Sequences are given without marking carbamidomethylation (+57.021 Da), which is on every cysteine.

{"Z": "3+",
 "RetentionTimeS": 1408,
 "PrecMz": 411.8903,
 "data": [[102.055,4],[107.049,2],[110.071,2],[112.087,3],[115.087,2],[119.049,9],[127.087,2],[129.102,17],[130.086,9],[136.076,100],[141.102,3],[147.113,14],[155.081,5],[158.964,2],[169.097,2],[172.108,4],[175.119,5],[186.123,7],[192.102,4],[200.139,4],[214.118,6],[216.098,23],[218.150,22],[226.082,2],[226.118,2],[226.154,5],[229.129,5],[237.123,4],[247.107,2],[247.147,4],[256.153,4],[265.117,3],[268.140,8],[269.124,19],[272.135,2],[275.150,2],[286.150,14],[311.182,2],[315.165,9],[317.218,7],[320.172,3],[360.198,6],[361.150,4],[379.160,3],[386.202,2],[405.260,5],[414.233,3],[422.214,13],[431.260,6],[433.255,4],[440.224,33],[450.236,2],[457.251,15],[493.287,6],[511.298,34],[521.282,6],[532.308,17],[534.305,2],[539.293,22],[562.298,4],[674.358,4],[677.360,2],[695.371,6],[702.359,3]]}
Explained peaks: imm(Y) 136.076, a5 511.298, b4 440.224, internal TN 216.098, b5 539.293, y2 218.150, b2-NH3 269.124, y1-H2O 129.102, y5 532.308, b2 286.150, y1 147.113, b4-H2O 422.214, y1-NH3 130.086, internal TNV 315.165, b2-H2O 268.140, internal NV-CO 186.123, y3 317.218, y4 431.260, internal NV 214.118, y6 695.371, b5-H2O 521.282, internal PG 155.081, a1 102.055, y2-H2O 200.139, a6 674.358, internal YTN-H2O 361.150, internal YT-CO 237.123, imm(R-NH3) 112.087, b6 702.359, internal YTN 379.160, internal YT 265.117, y4-NH3 414.233, internal RPG 311.182, internal YT-H2O 247.107, internal TNVA 386.202, y6-H2O 677.360, internal PG-CO 127.087
Putative IDs: {"ERPGVYTNVAK": "very high, 99%"}
Chemical formula: C54H88N16O17
Monoisotopic mass: 1232.6513 Da
Error: -1.8 ppm
Bonds covered: 8 of 10
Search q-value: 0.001
Protein: Coagulation factor XI (F11, Q91Y47)
Protein positions: 602-612
Species: Mus musculus
Precursor neutral mass: 1232.649 Da

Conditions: The sample was obtained from Mus musculus. Sample conditions: strain: CD1; material: plasma; extract: heparin-bound fraction; health: normal pancreas. Protease: trypsin. The measurements were made on Q Exactive.